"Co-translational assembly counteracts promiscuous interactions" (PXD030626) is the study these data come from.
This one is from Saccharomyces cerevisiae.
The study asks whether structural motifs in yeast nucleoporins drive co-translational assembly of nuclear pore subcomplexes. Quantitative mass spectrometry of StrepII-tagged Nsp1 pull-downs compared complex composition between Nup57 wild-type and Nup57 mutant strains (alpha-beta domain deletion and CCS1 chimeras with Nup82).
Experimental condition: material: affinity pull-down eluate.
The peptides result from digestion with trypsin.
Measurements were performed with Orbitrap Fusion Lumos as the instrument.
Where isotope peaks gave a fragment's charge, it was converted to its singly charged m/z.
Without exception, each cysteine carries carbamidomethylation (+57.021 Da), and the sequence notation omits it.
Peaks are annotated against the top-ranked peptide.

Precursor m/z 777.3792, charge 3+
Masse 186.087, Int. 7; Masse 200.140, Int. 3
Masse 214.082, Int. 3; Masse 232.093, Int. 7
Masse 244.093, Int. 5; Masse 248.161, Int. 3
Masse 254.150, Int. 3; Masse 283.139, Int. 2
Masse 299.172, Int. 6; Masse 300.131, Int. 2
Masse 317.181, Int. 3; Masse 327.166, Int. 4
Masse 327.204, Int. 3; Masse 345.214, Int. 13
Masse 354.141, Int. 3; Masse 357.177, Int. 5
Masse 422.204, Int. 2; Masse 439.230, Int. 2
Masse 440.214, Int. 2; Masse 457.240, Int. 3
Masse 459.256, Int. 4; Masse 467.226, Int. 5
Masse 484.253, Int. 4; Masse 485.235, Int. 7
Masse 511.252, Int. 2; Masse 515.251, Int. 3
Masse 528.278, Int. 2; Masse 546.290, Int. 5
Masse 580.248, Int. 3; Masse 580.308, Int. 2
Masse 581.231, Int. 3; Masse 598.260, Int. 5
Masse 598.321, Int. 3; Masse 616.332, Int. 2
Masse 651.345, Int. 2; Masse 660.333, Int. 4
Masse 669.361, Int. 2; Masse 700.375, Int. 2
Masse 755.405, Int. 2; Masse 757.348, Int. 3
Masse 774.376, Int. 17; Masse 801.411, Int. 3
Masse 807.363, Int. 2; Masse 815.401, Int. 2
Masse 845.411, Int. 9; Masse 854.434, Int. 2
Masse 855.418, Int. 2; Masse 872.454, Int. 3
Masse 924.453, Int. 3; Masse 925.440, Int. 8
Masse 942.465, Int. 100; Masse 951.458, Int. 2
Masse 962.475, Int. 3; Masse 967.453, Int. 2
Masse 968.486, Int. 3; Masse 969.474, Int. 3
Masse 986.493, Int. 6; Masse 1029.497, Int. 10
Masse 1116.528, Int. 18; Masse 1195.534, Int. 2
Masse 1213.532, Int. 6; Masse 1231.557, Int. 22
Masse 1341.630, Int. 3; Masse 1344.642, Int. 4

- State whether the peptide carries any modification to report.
  No.

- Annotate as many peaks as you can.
  186.09 int(AN), 214.08 b3-H2O, 232.09 b3, 248.16 y2, 283.14 int(PAN), 299.17 int(LAN), 300.13 int(NAN), 327.17 b4-H2O, 327.20 y3-H2O, 345.21 y3, 459.26 y4, 485.24 b6-H2O, 515.25 y10^2, 528.28 y5-H2O, 546.29 y5, 598.26 int(PANNSN), 598.32 b7-H2O, 616.33 b7, 660.33 y6, 669.36 b8-H2O, 757.35 y7-NH3, 774.38 y7, 801.41 b9, 845.41 y8, 854.43 b10-H2O, 855.42 b10-NH3, 872.45 b10, 924.45 y9-H2O, 925.44 y9-NH3, 942.47 y9, 968.49 b11-H2O, 969.47 b11-NH3, 986.49 b11, 1029.50 y10, 1116.53 y11, 1231.56 y12, 1344.64 y13

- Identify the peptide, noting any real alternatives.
  SGSIGTLANANIDSSPANNSNPTK - high

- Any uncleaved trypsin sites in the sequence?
  There are none.

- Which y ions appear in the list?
  y2, y3, y4, y5, y6, y7, y8, y9, y10, y11, y12 and y13.

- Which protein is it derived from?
  Golgin IMH1 (IMH1, Q06704), residues 825 to 848.